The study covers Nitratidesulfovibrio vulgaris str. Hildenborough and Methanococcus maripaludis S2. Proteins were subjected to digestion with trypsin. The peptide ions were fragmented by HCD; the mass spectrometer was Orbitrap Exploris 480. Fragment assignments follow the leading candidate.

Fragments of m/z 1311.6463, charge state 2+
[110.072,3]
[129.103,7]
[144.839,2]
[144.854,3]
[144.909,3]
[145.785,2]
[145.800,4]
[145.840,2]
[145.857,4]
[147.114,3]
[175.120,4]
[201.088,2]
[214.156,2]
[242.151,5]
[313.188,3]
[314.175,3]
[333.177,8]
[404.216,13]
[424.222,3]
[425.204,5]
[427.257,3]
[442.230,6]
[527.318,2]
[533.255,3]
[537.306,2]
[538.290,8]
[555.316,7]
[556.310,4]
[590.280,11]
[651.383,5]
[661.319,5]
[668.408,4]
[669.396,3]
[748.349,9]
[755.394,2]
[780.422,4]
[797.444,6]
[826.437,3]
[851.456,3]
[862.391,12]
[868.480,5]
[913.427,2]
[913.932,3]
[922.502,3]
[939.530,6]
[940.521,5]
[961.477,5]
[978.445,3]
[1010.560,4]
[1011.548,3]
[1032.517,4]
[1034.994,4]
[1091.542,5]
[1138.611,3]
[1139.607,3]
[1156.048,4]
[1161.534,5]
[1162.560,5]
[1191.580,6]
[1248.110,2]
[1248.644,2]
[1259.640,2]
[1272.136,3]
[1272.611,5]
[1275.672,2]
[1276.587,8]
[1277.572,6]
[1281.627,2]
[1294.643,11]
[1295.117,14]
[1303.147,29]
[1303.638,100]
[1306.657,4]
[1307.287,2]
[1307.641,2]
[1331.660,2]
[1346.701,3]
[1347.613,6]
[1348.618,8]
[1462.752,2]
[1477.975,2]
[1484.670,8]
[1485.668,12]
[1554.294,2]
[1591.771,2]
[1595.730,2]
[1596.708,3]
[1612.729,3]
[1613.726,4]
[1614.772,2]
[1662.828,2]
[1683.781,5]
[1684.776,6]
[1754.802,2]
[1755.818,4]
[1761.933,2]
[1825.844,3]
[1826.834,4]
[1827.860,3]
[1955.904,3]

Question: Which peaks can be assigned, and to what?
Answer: imm H (110.072); y1-H2O (129.103); y1 (147.114); internal AE (201.088); a2 (214.156); b2 (242.151); b3 (313.188); internal LAE (314.175); y3 (333.177); y4 (404.216); b4-H2O (424.222); b4-NH3 (425.204); internal LAEL (427.257); b4 (442.230); a5 (527.318); y5 (533.255); b5-H2O (537.306); b5-NH3 (538.290); b5 (555.316); y6 (590.280); b6-NH3 (651.383); y7 (661.319); b6 (668.408); y8 (748.349); b7-NH3 (780.422); b7 (797.444); b8-NH3 (851.456); y9 (862.391); b8 (868.480); y19^2+ (913.427); y19^2+ isotope (913.932); b9-NH3 (922.502); b9 (939.530); y10 (961.477); b10 (1010.560); b11 (1138.611); b11 isotope (1139.607); y12 (1161.534); b12 (1275.672); y13 (1276.587); parent-NH3^2+ (1303.147); b13 (1346.701); y14 (1347.613); y14 isotope (1348.618); y15 (1484.670); y15 isotope (1485.668); y16 (1612.729); y16 isotope (1613.726); y17 (1683.781); y17 isotope (1684.776); y18 (1754.802); y18 isotope (1755.818); y19 (1825.844); y19 isotope (1826.834)

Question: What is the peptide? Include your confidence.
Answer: QLAELLEAAAQHADEAVNSAGEAGEK (very high, 99%)

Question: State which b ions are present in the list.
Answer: b2, b3, b4, b5, b6, b7, b8, b9, b10, b11, b12 and b13.

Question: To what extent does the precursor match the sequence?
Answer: m/z calculated: 1311.6357. Resulting error: +8.1 ppm.